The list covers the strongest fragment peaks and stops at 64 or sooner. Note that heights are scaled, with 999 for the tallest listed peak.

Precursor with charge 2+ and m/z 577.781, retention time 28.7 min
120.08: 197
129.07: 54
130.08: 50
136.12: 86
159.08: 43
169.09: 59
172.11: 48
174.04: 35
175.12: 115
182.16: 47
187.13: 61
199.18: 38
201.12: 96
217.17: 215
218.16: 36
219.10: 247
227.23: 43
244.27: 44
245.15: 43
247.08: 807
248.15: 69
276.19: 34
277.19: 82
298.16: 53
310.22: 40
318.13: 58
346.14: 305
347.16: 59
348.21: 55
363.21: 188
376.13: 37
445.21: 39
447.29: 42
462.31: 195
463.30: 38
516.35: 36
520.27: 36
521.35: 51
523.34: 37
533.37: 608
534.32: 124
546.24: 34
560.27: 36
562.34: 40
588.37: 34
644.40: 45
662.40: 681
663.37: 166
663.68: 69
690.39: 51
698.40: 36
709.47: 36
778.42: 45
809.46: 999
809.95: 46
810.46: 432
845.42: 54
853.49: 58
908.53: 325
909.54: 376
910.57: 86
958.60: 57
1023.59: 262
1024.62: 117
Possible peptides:
1. MDVFEAVSTR (99%)
Monoisotopic mass: 1153.5438 Da
Backbone bonds with an ion: 9 of 9
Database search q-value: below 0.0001
From protein: Nitroreductase (Nmar_0360, A9A472)
Neutral mass: 1153.547 Da
Residues whose order the peaks leave open: none
Labelled peaks: 809.46: y7+, 247.08: b2+, 662.40: y6+, 533.37: y5+, 908.53: y8+, 346.14: b3+, 1023.59: y9+, 219.10: a2+, 120.08: immonium F, 462.31: y4+, 363.21: y3+, 663.37: y6+ isotope, 534.32: y5+ isotope, 1024.62: y9+ isotope, 175.12: y1+, 318.13: a3+, 644.40: y6-H2O+, 445.21: y4-NH3+, 463.30: y4+ isotope, 516.35: y5-NH3+, 276.19: y2+

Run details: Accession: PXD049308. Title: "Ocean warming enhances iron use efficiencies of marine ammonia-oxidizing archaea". The analysed material came from Nitrosopumilus maritimus SCM1. Mid-exponential cells; proteins extracted by modified bead-beating method, trypsin digested; LC-MS/MS on Dionex nanoLC coupled to Thermo Orbitrap Fusion. Conditions of this sample: strain: SCM1; material: whole cells; medium: trace metal clean medium with 1 mM ammonia. Digested with trypsin. MS used: Orbitrap Fusion. Low-resolution MS/MS; allow 0.5 m/z on fragment masses.